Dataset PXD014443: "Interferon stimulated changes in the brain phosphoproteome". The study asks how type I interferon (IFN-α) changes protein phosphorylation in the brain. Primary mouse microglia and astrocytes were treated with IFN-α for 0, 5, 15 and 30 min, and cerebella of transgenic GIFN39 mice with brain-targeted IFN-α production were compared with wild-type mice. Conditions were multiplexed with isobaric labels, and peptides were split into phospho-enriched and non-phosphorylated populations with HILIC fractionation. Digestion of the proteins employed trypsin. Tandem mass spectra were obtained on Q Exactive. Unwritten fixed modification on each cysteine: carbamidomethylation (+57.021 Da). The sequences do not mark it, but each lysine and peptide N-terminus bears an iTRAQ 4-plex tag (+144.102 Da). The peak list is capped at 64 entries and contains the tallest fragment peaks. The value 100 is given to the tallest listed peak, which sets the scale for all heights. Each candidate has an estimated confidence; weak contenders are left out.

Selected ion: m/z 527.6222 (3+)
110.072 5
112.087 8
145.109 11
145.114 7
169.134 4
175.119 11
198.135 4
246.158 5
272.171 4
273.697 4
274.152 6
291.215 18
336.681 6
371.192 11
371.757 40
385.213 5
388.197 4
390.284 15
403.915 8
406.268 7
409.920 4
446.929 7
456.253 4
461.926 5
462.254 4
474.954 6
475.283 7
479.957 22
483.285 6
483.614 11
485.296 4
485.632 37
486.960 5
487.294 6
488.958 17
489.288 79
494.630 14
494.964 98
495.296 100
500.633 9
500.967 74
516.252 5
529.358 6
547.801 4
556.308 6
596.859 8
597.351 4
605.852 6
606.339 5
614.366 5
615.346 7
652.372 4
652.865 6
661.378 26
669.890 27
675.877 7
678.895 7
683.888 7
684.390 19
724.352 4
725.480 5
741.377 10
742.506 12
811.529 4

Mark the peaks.
112.087 is imm. R-NH3 | 145.109 is cleaved tag | 246.158 is a1 | 273.697 is y3²⁺ | 274.152 is b1 | 291.215 is y1 | 336.681 is b4²⁺ | 371.192 is b5-H3PO4²⁺ | 371.757 is y5²⁺ | 388.197 is b2 | 390.284 is y2 | 406.268 is y6-H3PO4²⁺ | 494.964 is precursor-H3PO4³⁺ | 495.296 is precursor-H3PO4³⁺ isotope | 516.252 is b3 | 529.358 is y3-NH3 | 725.480 is y5-NH3 | 741.377 is b5-H3PO4 | 742.506 is y5 | 811.529 is y6-H3PO4

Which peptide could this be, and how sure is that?
ENQRS(+79.97)PVRVK (prob. 99%)

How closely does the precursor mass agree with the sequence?
We calculate m/z 527.6219, so the error is +0.5 ppm.

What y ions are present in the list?
y1, y2, y3 and y5.

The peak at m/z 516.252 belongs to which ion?
At m/z 516.252 the ion is b3, which denotes the first 3 residues (ENQ), charge 1+.